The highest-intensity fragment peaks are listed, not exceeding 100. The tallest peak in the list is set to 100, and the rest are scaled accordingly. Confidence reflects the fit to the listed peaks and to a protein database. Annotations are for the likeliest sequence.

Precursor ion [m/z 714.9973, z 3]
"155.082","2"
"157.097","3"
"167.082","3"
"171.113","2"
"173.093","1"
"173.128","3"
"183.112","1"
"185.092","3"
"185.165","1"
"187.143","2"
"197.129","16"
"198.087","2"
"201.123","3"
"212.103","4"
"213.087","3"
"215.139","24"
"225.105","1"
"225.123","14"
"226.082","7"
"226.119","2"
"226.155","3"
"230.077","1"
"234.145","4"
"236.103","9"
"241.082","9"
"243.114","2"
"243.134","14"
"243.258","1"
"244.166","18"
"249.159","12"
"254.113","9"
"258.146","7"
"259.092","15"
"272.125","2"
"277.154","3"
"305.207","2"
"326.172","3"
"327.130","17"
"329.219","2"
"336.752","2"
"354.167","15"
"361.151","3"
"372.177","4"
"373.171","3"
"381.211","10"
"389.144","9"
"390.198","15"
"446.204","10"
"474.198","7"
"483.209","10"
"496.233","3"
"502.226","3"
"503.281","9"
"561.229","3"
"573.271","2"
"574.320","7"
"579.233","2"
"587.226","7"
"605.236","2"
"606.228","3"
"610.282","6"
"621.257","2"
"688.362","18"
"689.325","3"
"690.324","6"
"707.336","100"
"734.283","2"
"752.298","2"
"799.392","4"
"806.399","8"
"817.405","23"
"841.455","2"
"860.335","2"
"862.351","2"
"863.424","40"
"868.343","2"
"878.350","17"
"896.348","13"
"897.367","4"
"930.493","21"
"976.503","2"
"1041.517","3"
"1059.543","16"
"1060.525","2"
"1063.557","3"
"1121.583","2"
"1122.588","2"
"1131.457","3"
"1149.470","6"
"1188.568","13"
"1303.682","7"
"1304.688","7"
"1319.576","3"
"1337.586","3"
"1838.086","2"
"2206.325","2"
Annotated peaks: 234.145 -> y2 +SK, 381.211 -> y3 +F, 496.233 -> y4 +D, 610.282 -> y5 +N, 707.336 -> y6 +P, 354.167 -> y6^2, 806.399 -> y7 +V, 863.424 -> y8 +G, 976.503 -> y9 +L, 1063.557 -> y10 +S, 605.236 -> b7, 752.298 -> b8 +F, 896.348 -> b10 +GS, 1337.586 -> b15, 689.325 -> y6-H2O, 198.087 -> b3-H2O, 587.226 -> b7-H2O, 734.283 -> b8-H2O, 878.350 -> b10-H2O, 1149.470 -> b13-H2O, 1319.576 -> b15-H2O, 254.113 -> SPS-H2O internal, 258.146 -> SLG internal, 272.125 -> SPS internal, 327.130 -> PND internal, 474.198 -> PNDF internal, 561.229 -> PNDFS internal
Sequences that fit: {"AGSGC[Carbamidomethyl]ATFGSPSSLGVPNDFSK": "almost certain"}
Modified residues: carbamidomethylation on C5 | Formula: C91H139N25O33S | Calculated mass: 2141.9688 Da | Precursor error: +0.6 ppm | Matched intensity: 42% | Cleavages seen: 12 of 21 | Source protein: Glutamate-1-semialdehyde 2,1-aminomutase (hemL, P56115) | Organism: Helicobacter pylori | Measured neutral mass: 2141.970 Da

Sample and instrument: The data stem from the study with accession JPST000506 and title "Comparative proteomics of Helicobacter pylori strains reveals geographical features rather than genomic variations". Recorded for this sample: organism: Helicobacter pylori. Protein digestion was performed with trypsin.